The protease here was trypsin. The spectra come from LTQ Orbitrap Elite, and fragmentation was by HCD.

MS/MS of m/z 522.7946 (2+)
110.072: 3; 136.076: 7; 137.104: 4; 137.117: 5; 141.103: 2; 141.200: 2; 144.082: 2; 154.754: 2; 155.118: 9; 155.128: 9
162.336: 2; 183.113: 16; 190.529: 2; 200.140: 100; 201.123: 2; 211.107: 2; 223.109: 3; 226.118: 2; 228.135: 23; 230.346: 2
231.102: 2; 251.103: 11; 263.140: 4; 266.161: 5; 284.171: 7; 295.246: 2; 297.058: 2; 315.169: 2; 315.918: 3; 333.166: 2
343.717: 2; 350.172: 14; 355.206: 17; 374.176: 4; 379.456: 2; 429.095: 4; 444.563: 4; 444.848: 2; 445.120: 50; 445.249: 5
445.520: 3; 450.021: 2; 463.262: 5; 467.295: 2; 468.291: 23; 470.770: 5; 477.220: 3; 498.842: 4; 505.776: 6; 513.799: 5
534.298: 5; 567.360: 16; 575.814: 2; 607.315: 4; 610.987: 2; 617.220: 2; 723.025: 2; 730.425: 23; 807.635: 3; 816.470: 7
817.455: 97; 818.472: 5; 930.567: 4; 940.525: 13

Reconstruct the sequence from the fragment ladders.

The precursor at m/z 522.7946, charge 2+, has a neutral mass of 1043.575 Da.

y ladder, read from the C-terminal end, beginning with water plus a proton (19.018):
y1 155.128: +136.110 = K(+8.01)
y2 284.171: +129.043 = E
y3 355.206: +71.035 = A
y4 468.291: +113.085 = L/I
y5 567.360: +99.069 = V
y6 730.425: +163.065 = Y
y7 817.455: +87.030 = S
Spacing between the final y ion and MH+: 227.13 = a gap consistent with A + R, or L/I + N, or Q + V

b ladder, starting at 1.007 for a proton, read from the N-terminus:
b2 228.135: +227.128 = a gap consistent with A + R, or L/I + N, or Q + V
b3 315.169: +87.034 = S

Putting the steps together: [227.128 Da]SYVLAEK(+8). This is not a full sequence. L stands for leucine or isoleucine, which have the same mass.

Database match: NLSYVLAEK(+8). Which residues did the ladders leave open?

227.128: NL, 227.127 by calculation
Calculated mass 1043.574 Da; observed 1043.575 Da.

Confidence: 99%
Annotated peaks:
136.076 → immonium Y
137.117 → y(1)-H2O+
155.128 → y(1)+
183.113 → int. LS-H2O
200.140 → a(2)+
201.123 → int. LS
211.107 → b(2)-NH3+
223.109 → int. SY-CO
228.135 → b(2)+
251.103 → int. SY
263.140 → int. YV
266.161 → y(2)-H2O+
284.171 → y(2)+
315.169 → b(3)+
350.172 → int. SYV
355.206 → y(3)+
468.291 → y(4)+
567.360 → y(5)+
730.425 → y(6)+
817.455 → y(7)+